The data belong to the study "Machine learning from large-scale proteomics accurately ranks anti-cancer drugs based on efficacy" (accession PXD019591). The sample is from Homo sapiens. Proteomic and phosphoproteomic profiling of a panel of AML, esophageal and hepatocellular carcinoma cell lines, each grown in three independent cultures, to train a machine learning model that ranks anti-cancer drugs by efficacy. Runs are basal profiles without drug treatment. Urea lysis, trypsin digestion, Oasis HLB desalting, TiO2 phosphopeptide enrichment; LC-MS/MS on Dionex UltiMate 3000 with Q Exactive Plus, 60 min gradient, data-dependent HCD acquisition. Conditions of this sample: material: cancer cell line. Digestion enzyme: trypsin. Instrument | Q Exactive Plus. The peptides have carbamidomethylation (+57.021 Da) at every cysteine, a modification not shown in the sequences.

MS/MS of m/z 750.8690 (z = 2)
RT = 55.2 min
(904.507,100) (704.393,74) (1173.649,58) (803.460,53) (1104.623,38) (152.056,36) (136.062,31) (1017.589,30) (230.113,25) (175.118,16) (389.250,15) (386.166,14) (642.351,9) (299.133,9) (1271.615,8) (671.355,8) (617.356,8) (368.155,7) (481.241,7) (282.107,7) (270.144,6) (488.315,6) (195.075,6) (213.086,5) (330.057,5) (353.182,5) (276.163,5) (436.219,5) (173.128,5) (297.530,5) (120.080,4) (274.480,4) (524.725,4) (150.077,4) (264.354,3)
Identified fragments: y8 = 904.51, y6 = 704.39, y11-H3PO4 = 1173.65, y7 = 803.46, y10 = 1104.62, y9 = 1017.59, b2 = 230.11, y1 = 175.12, y3 = 389.25, b4-H3PO4 = 386.17, b3-H3PO4 = 299.13, y11 = 1271.62, y5 = 617.36, y4 = 488.32, b2-NH3 = 213.09, y2 = 276.16
Putative peptide: TQS[Phospho]SLTVSEVLTR
Confidence: very likely
Mods: phosphorylation on S3
Calculated mass: 1499.7233 Da
Intensity explained: 74%
Protein: Leucine zipper protein 1 (LUZP1, Q86V48)
Position in protein: 993-1005
Taxon: Homo sapiens
Neutral mass: 1499.723 Da
Residues whose order the peaks leave open: T1-Q2